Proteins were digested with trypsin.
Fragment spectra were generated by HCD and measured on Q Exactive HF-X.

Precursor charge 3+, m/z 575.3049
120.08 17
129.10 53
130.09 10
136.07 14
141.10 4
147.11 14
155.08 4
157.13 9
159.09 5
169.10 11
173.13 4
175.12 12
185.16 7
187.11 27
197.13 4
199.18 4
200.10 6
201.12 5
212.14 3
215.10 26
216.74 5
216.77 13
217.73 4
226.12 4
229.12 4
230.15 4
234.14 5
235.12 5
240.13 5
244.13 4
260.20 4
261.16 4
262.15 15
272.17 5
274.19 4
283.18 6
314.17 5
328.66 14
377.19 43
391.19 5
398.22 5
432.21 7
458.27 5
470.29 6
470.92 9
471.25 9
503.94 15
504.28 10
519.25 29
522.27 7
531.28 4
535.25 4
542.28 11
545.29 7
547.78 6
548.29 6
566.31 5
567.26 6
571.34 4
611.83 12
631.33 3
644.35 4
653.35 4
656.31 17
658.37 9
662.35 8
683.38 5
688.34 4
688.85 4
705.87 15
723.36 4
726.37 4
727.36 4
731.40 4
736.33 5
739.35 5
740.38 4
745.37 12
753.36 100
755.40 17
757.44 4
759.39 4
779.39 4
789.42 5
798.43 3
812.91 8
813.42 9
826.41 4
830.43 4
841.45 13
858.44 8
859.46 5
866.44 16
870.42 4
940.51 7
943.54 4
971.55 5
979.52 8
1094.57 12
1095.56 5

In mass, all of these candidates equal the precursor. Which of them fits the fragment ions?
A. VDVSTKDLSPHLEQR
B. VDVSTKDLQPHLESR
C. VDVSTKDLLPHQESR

It's C: VDVSTKDLLPHQESR. The b and y ions that match come to 14 for A, 18 for B and 22 for C.

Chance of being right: 99%
Interpreted peaks:
ion	m/z
y1	175.12
a2	187.11
internal DL-CO	201.12
internal TK-H2O	212.14
b2	215.10
internal DL	229.12
internal TK	230.15
internal PH	235.12
y2	262.15
b3	314.17
y5 2+	328.66
y6 2+	377.19
y3	391.19
internal STKD	432.21
internal KDLL	470.29
y12 3+	470.92
y12 3+ iso1	471.25
y13 3+	503.94
y4	519.25
y14 3+	542.28
y9 2+	547.78
y10 2+	611.83
y11-H2O 2+	653.35
y5	656.31
y11 2+	662.35
y12 2+	705.87
b13-NH3 2+	723.36
b7-H2O	727.36
y6-NH3	736.33
b7	745.37
y6	753.36
y13 2+	755.40
y14 2+	812.91
y14 2+ iso1	813.42
b8	858.44
y7	866.44
a9	943.54
b9	971.55
y8	979.52
y9	1094.57